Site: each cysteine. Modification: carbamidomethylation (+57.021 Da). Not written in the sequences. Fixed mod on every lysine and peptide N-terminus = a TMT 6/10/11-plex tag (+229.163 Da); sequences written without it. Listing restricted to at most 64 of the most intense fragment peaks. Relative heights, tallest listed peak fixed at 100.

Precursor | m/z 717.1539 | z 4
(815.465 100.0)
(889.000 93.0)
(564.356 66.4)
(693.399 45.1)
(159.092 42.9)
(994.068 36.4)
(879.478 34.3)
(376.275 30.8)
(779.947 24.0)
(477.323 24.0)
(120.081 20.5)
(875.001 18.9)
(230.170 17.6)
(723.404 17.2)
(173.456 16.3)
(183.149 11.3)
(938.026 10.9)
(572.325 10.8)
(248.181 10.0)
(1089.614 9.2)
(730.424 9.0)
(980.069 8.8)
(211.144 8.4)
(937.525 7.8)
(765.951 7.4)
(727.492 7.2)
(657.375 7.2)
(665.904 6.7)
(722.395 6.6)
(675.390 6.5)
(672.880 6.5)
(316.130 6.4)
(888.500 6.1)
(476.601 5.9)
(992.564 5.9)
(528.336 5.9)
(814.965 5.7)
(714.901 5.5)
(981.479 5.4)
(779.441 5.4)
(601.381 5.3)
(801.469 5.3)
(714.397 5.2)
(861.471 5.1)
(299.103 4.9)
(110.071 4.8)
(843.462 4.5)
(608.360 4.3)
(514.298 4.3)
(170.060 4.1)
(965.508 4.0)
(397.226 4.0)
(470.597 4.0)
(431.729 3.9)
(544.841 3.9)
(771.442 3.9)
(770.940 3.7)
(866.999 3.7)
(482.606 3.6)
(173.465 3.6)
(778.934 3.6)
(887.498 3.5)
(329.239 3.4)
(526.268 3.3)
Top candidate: VQDQTGKETLAFPLWESTK
Certainty: 99%
Modified residues: only the fixed ones
Chemical formula: C122[13C]12H212N27[15N]3O38
Precursor mass error: -1.0 ppm
Share of listed intensity explained: 78%
Protein: DmX-like protein 1 (DMXL1, Q9Y485)
Protein's organism: Homo sapiens
Measured neutral mass: 2864.586 Da
Residues the ladder does not order: Q2-D3, Q4-K7
Fragment ions:
(815.465 100.0) b11 2+
(889.000 93.0) b12 2+
(564.356 66.4) y3
(693.399 45.1) y4
(159.092 42.9) W immonium
(994.068 36.4) b14 2+
(879.478 34.3) y5
(376.275 30.8) y1
(779.947 24.0) b10 2+
(477.323 24.0) y2
(120.081 20.5) F immonium
(875.001 18.9) none
(230.170 17.6) tag ion
(723.404 17.2) b9 2+
(173.456 16.3) none
(183.149 11.3) internal PL-CO
(938.026 10.9) b13 2+ isotope
(572.325 10.8) b3
(248.181 10.0) none
(1089.614 9.2) y7
(730.424 9.0) none
(980.069 8.8) none
(211.144 8.4) internal PL
(937.525 7.8) b13 2+
(765.951 7.4) none
(727.492 7.2) none
(657.375 7.2) none
(665.904 6.7) none
(722.395 6.6) none
(675.390 6.5) y4-H2O
(672.880 6.5) b8 2+
(316.130 6.4) internal WE
(888.500 6.1) none
(476.601 5.9) none
(992.564 5.9) y6
(528.336 5.9) none
(814.965 5.7) none
(714.901 5.5) b9-H2O 2+ isotope
(981.479 5.4) none
(779.441 5.4) none
(601.381 5.3) none
(801.469 5.3) none
(714.397 5.2) b9-H2O 2+
(861.471 5.1) y5-H2O
(299.103 4.9) none
(110.071 4.8) none
(843.462 4.5) none
(608.360 4.3) b7 2+
(514.298 4.3) none
(170.060 4.1) none
(965.508 4.0) none
(397.226 4.0) internal PLW
(470.597 4.0) none
(431.729 3.9) y5-NH3 2+
(544.841 3.9) none
(771.442 3.9) b10-H2O 2+ isotope
(770.940 3.7) b10-H2O 2+
(866.999 3.7) none
(482.606 3.6) none
(173.465 3.6) none
(778.934 3.6) none
(887.498 3.5) none
(329.239 3.4) b1
(526.268 3.3) internal PLWE

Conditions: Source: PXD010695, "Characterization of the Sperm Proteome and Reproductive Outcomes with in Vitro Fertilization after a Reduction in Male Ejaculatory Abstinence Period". Source organism: Homo sapiens. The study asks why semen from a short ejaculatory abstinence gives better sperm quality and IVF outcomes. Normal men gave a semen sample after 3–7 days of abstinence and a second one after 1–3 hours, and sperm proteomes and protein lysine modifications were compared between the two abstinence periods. Conditions of this sample: material: sperm from semen; clinical group: normal. enzyme=trypsin. Fragmentation was carried out by HCD, with Orbitrap Fusion as the instrument.